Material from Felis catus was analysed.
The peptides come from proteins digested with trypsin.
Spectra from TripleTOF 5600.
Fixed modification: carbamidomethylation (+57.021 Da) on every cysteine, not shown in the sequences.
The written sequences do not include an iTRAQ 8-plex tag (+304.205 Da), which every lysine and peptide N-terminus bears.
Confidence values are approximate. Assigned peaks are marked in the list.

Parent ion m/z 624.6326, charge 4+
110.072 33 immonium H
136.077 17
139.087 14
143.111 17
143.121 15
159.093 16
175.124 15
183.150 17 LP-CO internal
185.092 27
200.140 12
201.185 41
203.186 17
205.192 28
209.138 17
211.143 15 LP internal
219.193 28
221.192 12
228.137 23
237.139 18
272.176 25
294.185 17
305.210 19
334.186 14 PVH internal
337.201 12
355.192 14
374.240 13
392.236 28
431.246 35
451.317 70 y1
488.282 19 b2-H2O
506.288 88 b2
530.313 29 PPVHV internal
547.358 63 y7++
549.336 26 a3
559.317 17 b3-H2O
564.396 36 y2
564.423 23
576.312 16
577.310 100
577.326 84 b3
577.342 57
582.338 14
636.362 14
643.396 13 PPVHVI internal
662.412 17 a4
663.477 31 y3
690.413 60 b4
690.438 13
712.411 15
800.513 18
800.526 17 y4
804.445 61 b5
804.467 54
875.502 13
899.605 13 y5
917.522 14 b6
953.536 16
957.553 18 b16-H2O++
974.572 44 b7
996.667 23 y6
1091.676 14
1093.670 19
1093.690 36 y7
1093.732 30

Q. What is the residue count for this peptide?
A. 18 amino acid residues.

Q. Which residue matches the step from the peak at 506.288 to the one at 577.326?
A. Delta = 71.038; match: alanine (A) (residue mass 71.037).

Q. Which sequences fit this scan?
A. SNAINIGLTTLPPVHVIK, 99%

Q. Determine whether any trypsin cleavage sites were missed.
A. No.